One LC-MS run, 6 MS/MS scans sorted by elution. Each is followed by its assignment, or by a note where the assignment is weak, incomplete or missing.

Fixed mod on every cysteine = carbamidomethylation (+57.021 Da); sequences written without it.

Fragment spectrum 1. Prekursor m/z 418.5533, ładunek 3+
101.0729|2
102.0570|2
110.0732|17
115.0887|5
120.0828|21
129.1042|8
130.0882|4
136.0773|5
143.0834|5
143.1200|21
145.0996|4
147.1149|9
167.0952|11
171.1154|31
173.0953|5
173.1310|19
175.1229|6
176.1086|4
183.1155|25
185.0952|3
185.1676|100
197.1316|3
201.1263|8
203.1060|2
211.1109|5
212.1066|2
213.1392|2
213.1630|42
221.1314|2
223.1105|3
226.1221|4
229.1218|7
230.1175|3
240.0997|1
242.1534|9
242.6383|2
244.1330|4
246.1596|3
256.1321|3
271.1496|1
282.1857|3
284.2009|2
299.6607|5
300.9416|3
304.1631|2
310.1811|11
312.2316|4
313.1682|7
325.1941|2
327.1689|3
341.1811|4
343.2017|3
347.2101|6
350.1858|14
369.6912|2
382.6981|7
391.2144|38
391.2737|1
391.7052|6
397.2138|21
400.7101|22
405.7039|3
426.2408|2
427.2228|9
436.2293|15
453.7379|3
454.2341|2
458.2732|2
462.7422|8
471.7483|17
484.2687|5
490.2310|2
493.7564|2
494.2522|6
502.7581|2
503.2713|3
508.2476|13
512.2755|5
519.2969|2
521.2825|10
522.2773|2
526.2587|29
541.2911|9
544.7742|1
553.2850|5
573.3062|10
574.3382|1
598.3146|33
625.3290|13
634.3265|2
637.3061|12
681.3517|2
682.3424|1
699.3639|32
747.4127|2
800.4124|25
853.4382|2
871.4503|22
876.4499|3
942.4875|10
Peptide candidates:
1. FTQELDKSER with an M+1 precursor (85%)
Chemical formula: C53H85N15O20
Species: Brochothrix thermosphacta
Interpreted peaks:
175.1229 → y1
304.1631 → y2
519.2969 → y4
634.3265 → y5
747.4127 → y6
876.4499 → y7
502.7581 → y8 2+
553.2850 → y9 2+
493.7564 → y8-H2O 2+
494.2522 → y8-NH3 2+
544.7742 → y9-NH3 2+
221.1314 → a2
101.0729 → Q immonium
102.0570 → E immonium
120.0828 → F immonium

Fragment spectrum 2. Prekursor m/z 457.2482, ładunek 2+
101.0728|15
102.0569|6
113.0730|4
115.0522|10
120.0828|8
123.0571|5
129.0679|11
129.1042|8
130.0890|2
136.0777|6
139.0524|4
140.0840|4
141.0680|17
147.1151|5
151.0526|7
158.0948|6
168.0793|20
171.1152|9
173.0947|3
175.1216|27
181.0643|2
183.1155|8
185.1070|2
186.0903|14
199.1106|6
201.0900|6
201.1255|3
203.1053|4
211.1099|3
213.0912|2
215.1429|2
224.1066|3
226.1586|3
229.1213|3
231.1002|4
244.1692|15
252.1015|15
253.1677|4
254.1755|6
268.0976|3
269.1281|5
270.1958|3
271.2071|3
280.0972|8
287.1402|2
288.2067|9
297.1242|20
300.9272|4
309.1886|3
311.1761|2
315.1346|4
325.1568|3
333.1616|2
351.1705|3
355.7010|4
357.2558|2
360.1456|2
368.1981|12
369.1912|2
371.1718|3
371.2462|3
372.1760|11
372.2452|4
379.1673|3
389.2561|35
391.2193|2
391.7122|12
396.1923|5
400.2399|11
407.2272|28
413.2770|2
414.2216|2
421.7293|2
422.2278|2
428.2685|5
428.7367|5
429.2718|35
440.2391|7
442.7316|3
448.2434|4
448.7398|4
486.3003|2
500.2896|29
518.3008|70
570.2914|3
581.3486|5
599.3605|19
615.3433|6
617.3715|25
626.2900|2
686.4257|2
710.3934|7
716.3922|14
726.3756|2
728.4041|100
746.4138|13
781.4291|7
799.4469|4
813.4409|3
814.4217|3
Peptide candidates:
1. GGAE[-18.0106]VETLR (85%)
Chemical formula: C38H64N12O14
Species: Brochothrix thermosphacta
Interpreted peaks:
175.1216 → y1
288.2067 → y2
389.2561 → y3
518.3008 → y4
617.3715 → y5
309.1886 → y5 2+
728.4041 → y6
799.4469 → y7
428.7367 → y8 2+
115.0522 → b2
186.0903 → b3
297.1242 → b4
396.1923 → b5
626.2900 → b7
270.1958 → y2-H2O
371.2462 → y3-H2O
500.2896 → y4-H2O
599.3605 → y5-H2O
710.3934 → y6-H2O
355.7010 → y6-H2O 2+
781.4291 → y7-H2O
391.2193 → y7-H2O 2+
391.7122 → y7-NH3 2+
168.0793 → b3-H2O
158.0948 → a3
269.1281 → a4
368.1981 → a5
448.2434 → precursor-H2O 2+
101.0728 → int GA-CO
129.0679 → int GA
183.1155 → int E[-18.0106]V-CO
201.1255 → int VE-CO
203.1053 → int ET-CO
211.1099 → int E[-18.0106]V
213.0912 → int ET-H2O
215.1429 → int TL
229.1213 → int VE
231.1002 → int ET
102.0569 → E immonium

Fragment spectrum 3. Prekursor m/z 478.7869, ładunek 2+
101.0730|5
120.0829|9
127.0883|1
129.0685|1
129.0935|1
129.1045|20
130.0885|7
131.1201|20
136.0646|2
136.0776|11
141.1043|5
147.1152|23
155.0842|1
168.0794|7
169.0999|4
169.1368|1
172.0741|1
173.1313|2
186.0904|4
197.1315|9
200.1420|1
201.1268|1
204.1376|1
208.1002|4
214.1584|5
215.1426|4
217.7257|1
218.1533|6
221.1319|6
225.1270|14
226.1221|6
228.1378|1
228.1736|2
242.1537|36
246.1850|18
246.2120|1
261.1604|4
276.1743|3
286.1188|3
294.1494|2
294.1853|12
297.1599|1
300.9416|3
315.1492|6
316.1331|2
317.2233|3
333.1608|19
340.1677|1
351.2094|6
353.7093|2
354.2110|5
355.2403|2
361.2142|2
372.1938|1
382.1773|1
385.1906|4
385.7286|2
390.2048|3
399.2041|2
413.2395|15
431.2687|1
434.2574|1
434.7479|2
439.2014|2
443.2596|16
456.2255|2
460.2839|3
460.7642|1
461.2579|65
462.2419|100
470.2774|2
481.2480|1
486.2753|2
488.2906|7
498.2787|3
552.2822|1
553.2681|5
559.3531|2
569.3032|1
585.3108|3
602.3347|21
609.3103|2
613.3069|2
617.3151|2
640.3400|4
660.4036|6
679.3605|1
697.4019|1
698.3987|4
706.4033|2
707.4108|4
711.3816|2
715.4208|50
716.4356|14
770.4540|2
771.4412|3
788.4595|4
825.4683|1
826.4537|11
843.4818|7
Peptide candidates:
1. IQINGNVAK (99%)
Chemical formula: C41H73N13O13
Species: Brochothrix thermosphacta
Interpreted peaks:
147.1152 → y1
218.1533 → y2
317.2233 → y3
431.2687 → y4
488.2906 → y5
602.3347 → y6
715.4208 → y7
843.4818 → y8
242.1537 → b2
355.2403 → b3
129.1045 → y1-H2O
130.0885 → y1-NH3
200.1420 → y2-H2O
201.1268 → y2-NH3
585.3108 → y6-NH3
698.3987 → y7-NH3
826.4537 → y8-NH3
225.1270 → b2-NH3
214.1584 → a2
470.2774 → precursor-NH3 2+
286.1188 → int NGN
385.1906 → int NGNV
399.2041 → int INGN
101.0730 → Q immonium

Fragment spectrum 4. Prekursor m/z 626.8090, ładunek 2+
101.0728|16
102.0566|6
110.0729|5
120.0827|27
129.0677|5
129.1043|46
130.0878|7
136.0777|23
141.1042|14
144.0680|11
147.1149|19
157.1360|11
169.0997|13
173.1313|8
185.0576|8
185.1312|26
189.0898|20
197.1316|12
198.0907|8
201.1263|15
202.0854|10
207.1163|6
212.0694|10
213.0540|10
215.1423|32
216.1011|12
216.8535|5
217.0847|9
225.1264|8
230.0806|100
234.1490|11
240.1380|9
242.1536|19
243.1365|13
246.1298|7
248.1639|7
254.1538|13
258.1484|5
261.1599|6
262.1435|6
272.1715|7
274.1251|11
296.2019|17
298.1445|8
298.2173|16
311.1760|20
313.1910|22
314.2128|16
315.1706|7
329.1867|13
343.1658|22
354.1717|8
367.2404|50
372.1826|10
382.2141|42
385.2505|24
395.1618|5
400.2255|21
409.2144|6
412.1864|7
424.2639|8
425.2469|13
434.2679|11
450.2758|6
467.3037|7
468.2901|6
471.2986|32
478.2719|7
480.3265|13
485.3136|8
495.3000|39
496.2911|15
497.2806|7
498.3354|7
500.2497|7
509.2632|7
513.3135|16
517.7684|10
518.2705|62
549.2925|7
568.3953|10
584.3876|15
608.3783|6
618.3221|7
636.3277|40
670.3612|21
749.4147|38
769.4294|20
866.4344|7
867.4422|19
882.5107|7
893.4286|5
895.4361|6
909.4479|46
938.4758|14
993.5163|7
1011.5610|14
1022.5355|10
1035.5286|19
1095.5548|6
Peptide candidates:
1. DNICISDSLSK with an M+1 precursor (99%)
Chemical formula: C50H86N14O21S
Interpreted peaks:
147.1149 → y1
234.1490 → y2
434.2679 → y4
549.2925 → y5
636.3277 → y6
749.4147 → y7
909.4479 → y8
1022.5355 → y9
230.0806 → b2
343.1658 → b3
129.1043 → y1-H2O
130.0878 → y1-NH3
618.3221 → y6-H2O
212.0694 → b2-H2O
213.0540 → b2-NH3
202.0854 → a2
315.1706 → a3

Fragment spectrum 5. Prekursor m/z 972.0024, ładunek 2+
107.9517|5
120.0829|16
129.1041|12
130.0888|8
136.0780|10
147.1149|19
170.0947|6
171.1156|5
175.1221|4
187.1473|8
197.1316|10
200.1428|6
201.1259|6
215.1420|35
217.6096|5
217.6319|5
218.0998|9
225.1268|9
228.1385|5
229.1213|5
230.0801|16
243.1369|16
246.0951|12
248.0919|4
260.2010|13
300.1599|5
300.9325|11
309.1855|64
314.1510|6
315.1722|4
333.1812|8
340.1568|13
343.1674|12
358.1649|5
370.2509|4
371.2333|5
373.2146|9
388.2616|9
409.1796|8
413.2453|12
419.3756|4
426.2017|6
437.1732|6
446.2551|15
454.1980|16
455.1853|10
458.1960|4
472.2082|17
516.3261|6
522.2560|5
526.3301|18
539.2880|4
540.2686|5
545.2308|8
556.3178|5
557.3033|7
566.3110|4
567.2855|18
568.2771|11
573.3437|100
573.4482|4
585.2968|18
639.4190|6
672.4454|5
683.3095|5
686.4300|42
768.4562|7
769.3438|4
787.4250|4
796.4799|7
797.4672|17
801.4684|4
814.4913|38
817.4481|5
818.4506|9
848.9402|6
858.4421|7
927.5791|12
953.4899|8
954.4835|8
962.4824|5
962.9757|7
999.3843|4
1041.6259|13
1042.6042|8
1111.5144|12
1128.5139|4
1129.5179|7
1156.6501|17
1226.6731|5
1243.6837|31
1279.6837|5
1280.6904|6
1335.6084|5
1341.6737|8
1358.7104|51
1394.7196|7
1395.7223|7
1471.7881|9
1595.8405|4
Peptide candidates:
1. EIN[+0.9840]NLDSDNIQIGQQLK (99%)
Chemical formula: C81H135N23O32
Species: Brochothrix thermosphacta
Interpreted peaks:
147.1149 → y1
260.2010 → y2
388.2616 → y3
516.3261 → y4
573.3437 → y5
686.4300 → y6
814.4913 → y7
927.5791 → y8
1041.6259 → y9
1156.6501 → y10
1243.6837 → y11
1358.7104 → y12
1471.7881 → y13
243.1369 → b2
358.1649 → b3
472.2082 → b4
585.2968 → b5
1129.5179 → b10
129.1041 → y1-H2O
130.0888 → y1-NH3
370.2509 → y3-H2O
371.2333 → y3-NH3
556.3178 → y5-NH3
797.4672 → y7-NH3
1341.6737 → y12-NH3
225.1268 → b2-H2O
340.1568 → b3-H2O
454.1980 → b4-H2O
455.1853 → b4-NH3
567.2855 → b5-H2O
769.3438 → b7-H2O
1111.5144 → b10-H2O
215.1420 → a2
557.3033 → a5
171.1156 → int IG
200.1428 → int NL-CO
201.1259 → int IN[+0.9840]-CO
228.1385 → int NL
229.1213 → int IN[+0.9840]
230.0801 → int N[+0.9840]N
314.1510 → int GQQ
343.1674 → int IN[+0.9840]N
458.1960 → int N[+0.9840]NLD

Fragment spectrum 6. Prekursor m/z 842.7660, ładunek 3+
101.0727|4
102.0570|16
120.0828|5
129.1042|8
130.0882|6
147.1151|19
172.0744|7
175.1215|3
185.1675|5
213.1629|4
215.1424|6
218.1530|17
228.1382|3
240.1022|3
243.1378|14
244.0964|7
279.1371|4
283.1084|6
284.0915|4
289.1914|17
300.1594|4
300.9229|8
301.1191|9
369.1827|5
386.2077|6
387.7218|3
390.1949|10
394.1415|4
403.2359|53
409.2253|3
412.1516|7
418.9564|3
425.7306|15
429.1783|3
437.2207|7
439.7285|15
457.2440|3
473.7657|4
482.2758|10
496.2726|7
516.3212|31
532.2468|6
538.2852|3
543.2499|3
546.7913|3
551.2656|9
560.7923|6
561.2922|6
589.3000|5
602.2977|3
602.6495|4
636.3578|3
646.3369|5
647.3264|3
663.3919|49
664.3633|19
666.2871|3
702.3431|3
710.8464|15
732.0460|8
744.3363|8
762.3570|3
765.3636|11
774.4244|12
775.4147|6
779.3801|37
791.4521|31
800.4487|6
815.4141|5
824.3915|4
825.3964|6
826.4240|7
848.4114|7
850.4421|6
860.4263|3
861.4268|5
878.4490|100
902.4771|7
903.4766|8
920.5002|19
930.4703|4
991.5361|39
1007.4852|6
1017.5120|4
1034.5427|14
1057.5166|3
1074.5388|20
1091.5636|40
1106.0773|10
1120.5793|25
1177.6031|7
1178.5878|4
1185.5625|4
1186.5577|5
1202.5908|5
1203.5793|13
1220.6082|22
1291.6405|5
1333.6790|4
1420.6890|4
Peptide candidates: unknown

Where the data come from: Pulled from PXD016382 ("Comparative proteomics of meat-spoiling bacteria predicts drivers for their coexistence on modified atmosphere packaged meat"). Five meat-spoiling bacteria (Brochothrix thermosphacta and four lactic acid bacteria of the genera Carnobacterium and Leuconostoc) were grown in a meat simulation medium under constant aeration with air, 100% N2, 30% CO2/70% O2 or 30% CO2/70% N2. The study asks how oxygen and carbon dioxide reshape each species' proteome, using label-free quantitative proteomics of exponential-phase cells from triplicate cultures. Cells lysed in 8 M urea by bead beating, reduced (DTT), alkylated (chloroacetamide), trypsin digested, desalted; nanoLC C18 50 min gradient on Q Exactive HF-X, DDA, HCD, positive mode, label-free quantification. Sample details: material: bacterial cells; medium: meat simulation medium; time: exponential growth phase. Protein digestion was performed with trypsin. Instrument: Q Exactive HF-X, HCD.